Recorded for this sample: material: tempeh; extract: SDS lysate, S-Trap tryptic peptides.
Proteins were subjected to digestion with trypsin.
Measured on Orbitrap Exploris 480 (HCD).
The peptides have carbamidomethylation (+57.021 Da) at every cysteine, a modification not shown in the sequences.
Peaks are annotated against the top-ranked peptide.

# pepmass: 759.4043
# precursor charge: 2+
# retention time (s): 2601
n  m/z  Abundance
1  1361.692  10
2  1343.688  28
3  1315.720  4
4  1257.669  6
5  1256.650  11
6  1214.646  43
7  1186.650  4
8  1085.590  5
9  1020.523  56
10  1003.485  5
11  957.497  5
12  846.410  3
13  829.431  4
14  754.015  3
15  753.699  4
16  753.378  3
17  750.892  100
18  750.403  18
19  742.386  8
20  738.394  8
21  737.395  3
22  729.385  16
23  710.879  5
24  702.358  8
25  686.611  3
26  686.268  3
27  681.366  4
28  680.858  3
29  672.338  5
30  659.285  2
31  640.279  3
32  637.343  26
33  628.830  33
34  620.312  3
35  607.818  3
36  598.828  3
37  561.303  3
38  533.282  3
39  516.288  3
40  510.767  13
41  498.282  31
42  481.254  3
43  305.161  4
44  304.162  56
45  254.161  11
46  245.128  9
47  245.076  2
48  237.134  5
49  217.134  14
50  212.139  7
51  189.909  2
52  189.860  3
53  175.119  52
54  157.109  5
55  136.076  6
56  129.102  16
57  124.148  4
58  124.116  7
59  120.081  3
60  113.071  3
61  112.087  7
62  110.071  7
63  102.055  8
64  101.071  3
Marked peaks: 101.071: Q immonium | 102.055: E immonium | 110.071: H immonium | 112.087: R-NH3 immonium | 120.081: F immonium | 157.109: y1-H2O | 175.119: y1 | 217.134: a2 | 245.128: b2 | 254.161: int. PR | 304.162: y2 | 481.254: b4-NH3 | 498.282: b4 | 510.767: y8++ | 561.303: y4 | 598.828: b10-H2O++ | 607.818: b10++ | 620.312: int. PHQKE | 628.830: y10-NH3++ | 637.343: y10++ | 672.338: b11++ | 702.358: y11-NH3++ | 710.879: y11++ | 750.403: p-H2O++ | 750.892: p-NH3++ | 829.431: b7 | 957.497: b8 | 1003.485: y8-NH3 | 1020.523: y8 | 1085.590: b9 | 1186.650: a10 | 1214.646: b10 | 1256.650: y10-NH3 | 1343.688: b11
Candidate sequences: {"PFPRPPHQKEER": "confident, 99%"}
PTMs: none; Chemical formula: C68H104N22O18; Precursor error: +2.7 ppm; Intensity explained: 80%; Specificity: one end was not made by the enzyme; Order taken from the database: P3-R4, P5-H7